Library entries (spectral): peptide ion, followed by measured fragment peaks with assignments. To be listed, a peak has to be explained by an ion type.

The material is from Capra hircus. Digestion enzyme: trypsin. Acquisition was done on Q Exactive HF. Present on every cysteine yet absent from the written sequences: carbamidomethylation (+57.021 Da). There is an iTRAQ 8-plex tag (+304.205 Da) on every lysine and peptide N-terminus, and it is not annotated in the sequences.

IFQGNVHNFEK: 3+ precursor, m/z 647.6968
(101.071, 6%) <immonium Q>
(110.071, 100%) <immonium H>
(252.109, 6%) <internal HN>
(276.135, 6%) <internal FQ>
(305.208, 13%) <tag ion>
(418.294, 31%) <b1>
(421.237, 6%) <y4^2>
(451.316, 16%) <y1>
(489.764, 4%) <y5^2>
(537.367, 5%) <a2>
(565.358, 12%) <b2>
(580.356, 7%) <y2>
(693.422, 6%) <b3>
(727.426, 6%) <y3>
(750.442, 7%) <b4>
(841.467, 8%) <y4>
(864.481, 29%) <b5>
(935.559, 5%) <a6>
(963.548, 9%) <b6>
Assignment confidence: 99%